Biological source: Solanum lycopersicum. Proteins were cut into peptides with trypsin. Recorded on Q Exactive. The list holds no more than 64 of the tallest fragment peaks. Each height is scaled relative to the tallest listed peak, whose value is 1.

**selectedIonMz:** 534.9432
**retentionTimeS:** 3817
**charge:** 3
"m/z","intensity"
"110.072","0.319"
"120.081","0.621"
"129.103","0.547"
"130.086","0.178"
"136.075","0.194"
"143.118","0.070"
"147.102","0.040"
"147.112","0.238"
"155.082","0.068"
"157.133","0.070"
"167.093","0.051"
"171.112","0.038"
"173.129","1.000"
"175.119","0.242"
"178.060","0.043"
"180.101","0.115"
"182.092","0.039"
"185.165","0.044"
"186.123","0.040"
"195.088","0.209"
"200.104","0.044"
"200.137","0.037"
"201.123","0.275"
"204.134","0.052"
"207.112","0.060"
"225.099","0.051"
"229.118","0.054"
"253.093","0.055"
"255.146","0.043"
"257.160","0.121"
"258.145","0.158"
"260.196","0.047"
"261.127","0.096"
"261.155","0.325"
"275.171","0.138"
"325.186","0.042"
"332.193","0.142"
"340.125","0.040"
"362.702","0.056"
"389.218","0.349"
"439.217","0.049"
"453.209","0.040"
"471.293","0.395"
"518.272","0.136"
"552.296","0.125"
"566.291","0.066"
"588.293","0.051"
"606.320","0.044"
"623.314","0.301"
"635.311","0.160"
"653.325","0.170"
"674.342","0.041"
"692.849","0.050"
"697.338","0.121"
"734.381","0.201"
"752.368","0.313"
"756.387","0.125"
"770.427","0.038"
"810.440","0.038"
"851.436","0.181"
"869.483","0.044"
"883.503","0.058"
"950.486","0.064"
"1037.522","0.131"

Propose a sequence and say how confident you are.
SLIDHSVVESFGAGGK (0.99)

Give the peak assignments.
mz,ion
147.112,y1
204.134,y2
261.155,y3
332.193,y4
389.218,y5
623.314,y7
950.486,y10
1037.522,y11
201.123,b2
566.291,b5
653.325,b6
129.103,y1-H2O
130.086,y1-NH3
186.123,y2-H2O
692.849,y14-H2O^2
635.311,b6-H2O
734.381,b7-H2O
173.129,a2
225.099,internal-HS
229.118,internal-ID
253.093,internal-DH
340.125,internal-DHS
453.209,internal-IDHS
110.072,H immonium
120.081,F immonium

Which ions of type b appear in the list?
b2, b5 and b6.

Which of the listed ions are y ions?
y1, y2, y3, y4, y5, y7, y10 and y11.

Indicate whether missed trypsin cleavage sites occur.
Missed sites: 0.